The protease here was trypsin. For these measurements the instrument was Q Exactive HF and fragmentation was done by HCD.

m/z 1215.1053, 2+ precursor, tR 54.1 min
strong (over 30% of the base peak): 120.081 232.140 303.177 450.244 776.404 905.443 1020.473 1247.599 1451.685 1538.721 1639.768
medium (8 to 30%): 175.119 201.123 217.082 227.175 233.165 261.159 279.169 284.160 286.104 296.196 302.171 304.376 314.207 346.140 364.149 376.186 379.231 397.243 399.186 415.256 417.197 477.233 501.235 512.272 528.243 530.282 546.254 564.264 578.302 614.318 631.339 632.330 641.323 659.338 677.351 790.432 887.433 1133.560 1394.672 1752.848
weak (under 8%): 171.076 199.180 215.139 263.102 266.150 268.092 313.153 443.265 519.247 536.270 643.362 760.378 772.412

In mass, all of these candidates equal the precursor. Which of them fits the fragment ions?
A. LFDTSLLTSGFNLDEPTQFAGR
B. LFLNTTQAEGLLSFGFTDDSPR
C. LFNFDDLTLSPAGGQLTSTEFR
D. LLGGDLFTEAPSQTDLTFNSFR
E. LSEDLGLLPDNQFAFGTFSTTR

A. How many b and y ions match? 21 for A, 2 for B, 3 for C, 2 for D and 2 for E.

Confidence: 0.99
Fragment ions: 120.081 -> imm F; 175.119 -> y1; 199.180 -> internal LL-CO; 201.123 -> internal SL; 215.139 -> internal LT; 217.082 -> internal DT; 227.175 -> internal LL; 232.140 -> y2; 233.165 -> a2; 261.159 -> b2; 263.102 -> internal FD; 284.160 -> internal TSL-H2O; 296.196 -> internal SLL-H2O; 302.171 -> internal TSL; 303.177 -> y3; 314.207 -> internal SLL; 346.140 -> internal FDT-H2O; 364.149 -> internal FDT; 376.186 -> b3; 415.256 -> internal TSLL; 417.197 -> internal DTSL; 450.244 -> y4; 477.233 -> b4; 536.270 -> a5; 546.254 -> b5-H2O; 564.264 -> b5; 578.302 -> y5; 659.338 -> b6-H2O; 677.351 -> b6; 776.404 -> y7; 790.432 -> b7; 887.433 -> y8-H2O; 905.443 -> y8; 1020.473 -> y9; 1133.560 -> y10; 1247.599 -> y11; 1394.672 -> y12; 1451.685 -> y13; 1538.721 -> y14; 1639.768 -> y15; 1752.848 -> y16